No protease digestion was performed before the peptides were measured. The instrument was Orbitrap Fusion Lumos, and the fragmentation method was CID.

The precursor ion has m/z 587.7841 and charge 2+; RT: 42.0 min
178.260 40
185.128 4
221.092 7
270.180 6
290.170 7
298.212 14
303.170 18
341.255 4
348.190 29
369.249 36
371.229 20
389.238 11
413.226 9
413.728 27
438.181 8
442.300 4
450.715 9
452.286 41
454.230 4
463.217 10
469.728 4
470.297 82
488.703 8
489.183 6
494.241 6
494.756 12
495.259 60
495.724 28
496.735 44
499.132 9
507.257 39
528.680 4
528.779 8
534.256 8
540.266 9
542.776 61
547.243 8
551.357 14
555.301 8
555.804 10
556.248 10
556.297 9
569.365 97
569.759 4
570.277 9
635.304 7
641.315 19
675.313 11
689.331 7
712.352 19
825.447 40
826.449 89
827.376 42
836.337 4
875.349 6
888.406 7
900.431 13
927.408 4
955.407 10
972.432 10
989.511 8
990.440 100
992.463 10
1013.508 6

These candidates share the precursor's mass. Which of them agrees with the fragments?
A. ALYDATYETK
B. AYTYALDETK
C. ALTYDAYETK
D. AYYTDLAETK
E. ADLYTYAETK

The answer is A, ALYDATYETK. The counts of b and y ions that match are 12 for A, 1 for B, 6 for C, 1 for D and 4 for E.

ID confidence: 99%
Marked peaks:
185.128 → b2+
348.190 → b3+
463.217 → b4+
495.724 → y8++
534.256 → b5+
540.266 → y4+
635.304 → b6+
641.315 → y5+
712.352 → y6+
827.376 → y7+
927.408 → b8+
972.432 → y8-H2O+
990.440 → y8+